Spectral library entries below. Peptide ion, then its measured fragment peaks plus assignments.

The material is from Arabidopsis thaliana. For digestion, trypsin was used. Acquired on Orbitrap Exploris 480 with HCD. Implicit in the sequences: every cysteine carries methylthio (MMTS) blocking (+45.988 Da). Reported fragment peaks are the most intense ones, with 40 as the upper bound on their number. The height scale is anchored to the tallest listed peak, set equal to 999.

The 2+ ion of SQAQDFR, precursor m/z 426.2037
120.081(34) Imm-F;
129.103(46);
130.087(24);
136.076(340);
143.118(48);
147.044(42);
147.113(25);
155.082(46);
158.093(31) y1-17;
164.035(38);
171.077(27);
175.119(123) y1;
181.061(208);
183.077(40);
188.103(48) a2;
198.088(24) b2-18;
199.072(89) b2-17;
200.104(39) internal QA;
216.098(443) b2;
227.286(39);
227.302(97);
270.110(20) b3-17;
284.173(24);
287.136(67) b3;
305.162(47) y2-17;
315.131(47) internal AQD;
322.188(825) y2;
373.683(69) y6-18^2;
394.173(47);
420.190(31) y3-17;
437.215(124) y3;
547.811(19);
548.249(78) y4-17;
556.815(53);
565.274(221) y4;
619.284(37) y5-17;
636.311(999) y5;
682.392(20);
747.344(233) y6-17;
829.459(53)
ID confidence: high

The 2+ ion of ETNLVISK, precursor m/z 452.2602
129.103(244) y1-18;
130.087(131) y1-17;
140.071(304);
147.113(335) y1;
158.082(90);
167.082(62);
185.093(270);
185.165(74) internal LV-28;
195.077(101);
200.140(115) internal NL-28;
201.124(45) internal IS;
203.103(139) a2;
213.088(205) b2-18;
213.161(84) internal LV;
216.099(53) internal TN;
216.135(148) y2-18;
228.135(104) internal NL;
231.062(44);
231.098(79) b2;
234.146(999) y2;
282.182(61);
283.104(214);
309.120(277);
320.190(48);
327.131(467) b3-18;
327.203(165) internal NLV;
345.141(45) b3;
347.230(695) y3;
395.193(71);
412.220(210);
440.216(216) b4-18;
446.299(536) y4;
494.262(224);
506.237(54);
559.383(207) y5;
602.315(66);
603.319(136);
656.400(75) y6-17;
673.426(260) y6;
774.475(70) y7
ID confidence: high

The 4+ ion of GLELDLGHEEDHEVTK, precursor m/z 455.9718
120.081(68);
129.103(172) y1-18;
130.087(98) y1-17;
143.082(50);
143.118(999) a2;
147.113(146) y1;
169.134(63);
171.113(161) b2;
185.165(87);
195.088(94) internal GH;
197.129(268);
201.124(150) internal VT;
215.140(216);
225.124(68);
234.146(52);
248.161(144) y2;
340.151(45);
347.230(58) y3;
357.250(64);
375.889(63);
431.875(63) y11^3;
467.189(60);
476.272(47) y4;
531.712(62);
544.922(87);
562.255(133) y9^2;
563.330(164);
565.251(52);
569.378(46);
573.325(82);
590.766(257) y10^2;
613.331(63) y5;
643.767(56);
647.309(134) y11^2;
699.442(82);
700.382(57);
704.822(204) y12^2;
857.404(44) y7;
929.529(55);
986.446(95) y8
ID confidence: high

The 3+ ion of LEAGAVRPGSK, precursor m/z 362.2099
129.066(290) internal AG;
129.103(362) y1-18;
130.087(324) y1-17;
136.076(76);
147.077(96);
147.113(304) y1;
155.082(328) internal PG;
173.093(359) internal EA-28;
183.077(235) internal EA-18;
197.129(83);
200.104(130) internal AGA;
201.088(97) internal EA;
215.140(994) a2;
227.293(184);
234.146(164) y2;
243.135(339) b2;
272.172(236);
283.141(95);
311.137(102);
322.198(125) y6^2;
357.718(230) y7^2;
384.237(87) internal GAVR;
386.228(793) y8^2;
388.220(400) y4;
421.747(999) y9^2;
455.274(126);
477.263(609) y10-18^2;
486.268(140) y10^2;
544.322(407) y5;
566.307(145);
591.302(87);
609.349(78);
626.368(94) y6-17;
643.396(472) y6;
668.386(89);
696.378(127);
714.433(286) y7;
753.438(88) y8-18;
771.449(991) y8;
842.489(139) y9
ID confidence: high